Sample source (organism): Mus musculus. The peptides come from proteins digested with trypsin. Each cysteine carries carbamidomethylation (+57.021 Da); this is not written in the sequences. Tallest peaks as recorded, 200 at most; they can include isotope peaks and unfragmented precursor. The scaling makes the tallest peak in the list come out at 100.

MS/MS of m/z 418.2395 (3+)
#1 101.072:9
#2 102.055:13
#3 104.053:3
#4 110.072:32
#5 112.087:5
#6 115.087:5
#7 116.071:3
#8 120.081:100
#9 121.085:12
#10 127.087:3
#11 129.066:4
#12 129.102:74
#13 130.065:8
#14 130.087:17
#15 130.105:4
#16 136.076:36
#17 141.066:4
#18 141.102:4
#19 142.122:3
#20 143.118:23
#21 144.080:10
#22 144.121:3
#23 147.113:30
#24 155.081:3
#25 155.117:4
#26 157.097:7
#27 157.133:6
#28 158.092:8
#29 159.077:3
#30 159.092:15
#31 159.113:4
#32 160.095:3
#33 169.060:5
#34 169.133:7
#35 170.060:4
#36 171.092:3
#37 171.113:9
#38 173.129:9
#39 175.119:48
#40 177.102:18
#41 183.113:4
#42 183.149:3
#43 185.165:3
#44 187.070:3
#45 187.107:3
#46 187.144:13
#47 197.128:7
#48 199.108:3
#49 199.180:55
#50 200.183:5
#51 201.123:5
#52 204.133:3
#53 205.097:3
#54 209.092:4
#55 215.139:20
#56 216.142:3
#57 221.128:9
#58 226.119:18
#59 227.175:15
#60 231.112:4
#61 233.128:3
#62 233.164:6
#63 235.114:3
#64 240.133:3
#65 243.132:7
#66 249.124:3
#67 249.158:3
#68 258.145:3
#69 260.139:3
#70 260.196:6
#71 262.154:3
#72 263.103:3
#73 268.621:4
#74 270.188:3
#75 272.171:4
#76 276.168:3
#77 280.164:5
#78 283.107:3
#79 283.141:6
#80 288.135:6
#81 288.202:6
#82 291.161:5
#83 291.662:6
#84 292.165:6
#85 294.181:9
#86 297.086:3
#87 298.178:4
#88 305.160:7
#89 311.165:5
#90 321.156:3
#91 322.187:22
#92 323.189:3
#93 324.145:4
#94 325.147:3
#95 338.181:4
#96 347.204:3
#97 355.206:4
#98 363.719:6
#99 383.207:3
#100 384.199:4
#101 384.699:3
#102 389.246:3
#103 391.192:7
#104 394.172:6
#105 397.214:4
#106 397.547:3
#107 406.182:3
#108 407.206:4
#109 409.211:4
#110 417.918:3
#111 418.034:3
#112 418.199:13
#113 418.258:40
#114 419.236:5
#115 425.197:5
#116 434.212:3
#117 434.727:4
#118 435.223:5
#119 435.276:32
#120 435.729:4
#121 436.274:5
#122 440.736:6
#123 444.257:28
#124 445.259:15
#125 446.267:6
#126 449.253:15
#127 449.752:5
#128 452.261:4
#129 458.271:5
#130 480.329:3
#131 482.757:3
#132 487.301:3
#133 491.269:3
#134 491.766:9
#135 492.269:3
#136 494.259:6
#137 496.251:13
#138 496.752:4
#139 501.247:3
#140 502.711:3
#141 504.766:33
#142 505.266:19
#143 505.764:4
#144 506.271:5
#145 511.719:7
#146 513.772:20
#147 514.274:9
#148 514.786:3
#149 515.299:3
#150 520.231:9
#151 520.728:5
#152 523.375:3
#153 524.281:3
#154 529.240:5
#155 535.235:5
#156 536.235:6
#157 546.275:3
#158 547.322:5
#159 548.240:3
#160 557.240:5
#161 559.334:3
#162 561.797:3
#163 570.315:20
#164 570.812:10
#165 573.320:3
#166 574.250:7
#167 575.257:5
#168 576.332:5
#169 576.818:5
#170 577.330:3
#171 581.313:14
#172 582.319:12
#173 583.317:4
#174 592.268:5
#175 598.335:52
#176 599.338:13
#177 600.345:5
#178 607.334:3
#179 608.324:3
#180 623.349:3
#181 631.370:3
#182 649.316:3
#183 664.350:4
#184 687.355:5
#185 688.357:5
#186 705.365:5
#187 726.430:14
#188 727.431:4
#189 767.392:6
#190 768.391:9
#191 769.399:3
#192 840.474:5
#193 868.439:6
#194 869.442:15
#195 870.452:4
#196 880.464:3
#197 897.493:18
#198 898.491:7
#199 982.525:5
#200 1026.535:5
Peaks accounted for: 175.119: y1+, 322.187: y2+, 435.276: y3+, 598.335: y4+, 726.430: y5+, 363.719: y5++, 840.474: y6+, 897.493: y7+, 449.253: y7++, 1026.535: y8+, 513.772: y8++, 570.315: y9++, 227.175: b2+, 158.092: y1-NH3+, 305.160: y2-NH3+, 581.313: y4-NH3+, 291.161: y4-NH3++, 355.206: y5-NH3++, 880.464: y7-NH3+, 440.736: y7-NH3++, 504.766: y8-H2O++, 561.797: y9-NH3++, 199.180: a2+, 159.077: internal EG-CO, 169.060: internal EG-H2O, 187.070: internal EG, 215.139: internal LE-CO, 243.132: internal LE, 292.165: internal KY, 102.055: immonium E, 112.087: immonium R-NH3, 120.081: immonium F, 136.076: immonium Y, 121.085: immonium F isotope, 200.183: a2+ isotope, 216.142: internal LE-CO isotope, 323.189: y2+ isotope, 449.752: y7++ isotope, 505.266: y8-H2O++ isotope, 505.764: y8-H2O++ 2nd isotope, 514.274: y8++ isotope, 570.812: y9++ isotope, 599.338: y4+ isotope, 600.345: y4+ 2nd isotope, 727.431: y5+ isotope, 898.491: y7+ isotope
Proposed peptide: LLEGNKYIFR (almost certain)
Mass error: -0.7 ppm | Matched intensity: 42% | Bonds covered: 9 of 9 | Species: Mus musculus | Observed mass: 1251.697 Da | Order taken from the database: none